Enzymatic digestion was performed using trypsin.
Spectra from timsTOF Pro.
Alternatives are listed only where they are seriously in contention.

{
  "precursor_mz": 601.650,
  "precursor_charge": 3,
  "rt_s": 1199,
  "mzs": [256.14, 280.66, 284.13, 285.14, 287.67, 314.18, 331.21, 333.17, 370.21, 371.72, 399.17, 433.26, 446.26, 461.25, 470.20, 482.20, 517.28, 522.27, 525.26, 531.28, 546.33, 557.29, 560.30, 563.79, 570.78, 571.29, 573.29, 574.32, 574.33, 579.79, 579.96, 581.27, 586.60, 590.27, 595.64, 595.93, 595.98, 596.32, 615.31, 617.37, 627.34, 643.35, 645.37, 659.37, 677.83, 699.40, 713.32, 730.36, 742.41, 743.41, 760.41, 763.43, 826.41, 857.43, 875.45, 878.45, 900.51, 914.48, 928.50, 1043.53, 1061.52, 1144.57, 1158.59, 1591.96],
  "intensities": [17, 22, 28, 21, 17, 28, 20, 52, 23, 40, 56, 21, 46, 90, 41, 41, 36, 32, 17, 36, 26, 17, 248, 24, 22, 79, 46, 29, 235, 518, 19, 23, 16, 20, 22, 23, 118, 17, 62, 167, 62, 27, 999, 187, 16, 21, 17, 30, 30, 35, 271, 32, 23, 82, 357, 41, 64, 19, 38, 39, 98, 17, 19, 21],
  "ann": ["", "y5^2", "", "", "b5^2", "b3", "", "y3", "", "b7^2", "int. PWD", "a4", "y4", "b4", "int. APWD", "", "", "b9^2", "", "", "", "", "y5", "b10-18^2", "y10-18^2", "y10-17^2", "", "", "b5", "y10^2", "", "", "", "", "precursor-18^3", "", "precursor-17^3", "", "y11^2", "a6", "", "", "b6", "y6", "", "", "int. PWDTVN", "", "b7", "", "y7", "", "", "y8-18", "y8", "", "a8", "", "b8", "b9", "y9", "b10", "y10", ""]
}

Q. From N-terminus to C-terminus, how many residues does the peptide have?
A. 16 residues.

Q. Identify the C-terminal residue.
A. K (lysine).

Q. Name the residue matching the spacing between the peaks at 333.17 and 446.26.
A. gap=113.09; residue=leucine or isoleucine (L/I); residue mass=113.08

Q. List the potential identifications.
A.
1) KGQFLAPWDTVNIGEK: confident